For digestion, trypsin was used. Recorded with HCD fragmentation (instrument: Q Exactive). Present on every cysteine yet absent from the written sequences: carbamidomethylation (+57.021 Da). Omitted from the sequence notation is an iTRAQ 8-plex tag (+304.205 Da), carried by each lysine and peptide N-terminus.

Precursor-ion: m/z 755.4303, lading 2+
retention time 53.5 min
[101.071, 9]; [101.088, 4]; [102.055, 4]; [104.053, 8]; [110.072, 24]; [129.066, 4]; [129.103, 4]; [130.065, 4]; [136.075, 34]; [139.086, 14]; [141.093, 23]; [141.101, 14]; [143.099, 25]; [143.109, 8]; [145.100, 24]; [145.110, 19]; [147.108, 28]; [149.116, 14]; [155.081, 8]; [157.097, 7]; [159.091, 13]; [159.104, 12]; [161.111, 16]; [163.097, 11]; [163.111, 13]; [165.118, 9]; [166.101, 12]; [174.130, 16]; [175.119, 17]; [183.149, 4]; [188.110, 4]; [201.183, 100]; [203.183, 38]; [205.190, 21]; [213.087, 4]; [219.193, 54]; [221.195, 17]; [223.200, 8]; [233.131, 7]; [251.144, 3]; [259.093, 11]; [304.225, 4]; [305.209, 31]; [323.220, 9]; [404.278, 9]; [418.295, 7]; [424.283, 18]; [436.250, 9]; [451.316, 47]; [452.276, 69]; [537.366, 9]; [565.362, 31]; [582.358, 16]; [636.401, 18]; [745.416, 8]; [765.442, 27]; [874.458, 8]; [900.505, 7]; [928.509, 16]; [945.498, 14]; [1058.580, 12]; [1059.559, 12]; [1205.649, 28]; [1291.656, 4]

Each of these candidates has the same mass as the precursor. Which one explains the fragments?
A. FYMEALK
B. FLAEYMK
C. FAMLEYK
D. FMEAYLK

Which one? B, FLAEYMK.

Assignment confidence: almost certain, 99%
Marked peaks:
* 451.316 = y1+ +K
* 582.358 = y2+ +M
* 745.416 = y3+ +Y
* 874.458 = y4+ +E
* 945.498 = y5+ +A
* 1058.580 = y6+ +L
* 452.276 = b1+ +F
* 565.362 = b2+ +L
* 636.401 = b3+ +A
* 765.442 = b4+ +E
* 928.509 = b5+ +Y
* 1059.559 = b6+ +M
* 424.283 = a1+
* 537.366 = a2+
* 900.505 = a5+
* 102.055 = imm E
* 104.053 = imm M
* 136.075 = imm Y
* 305.209 = tag ion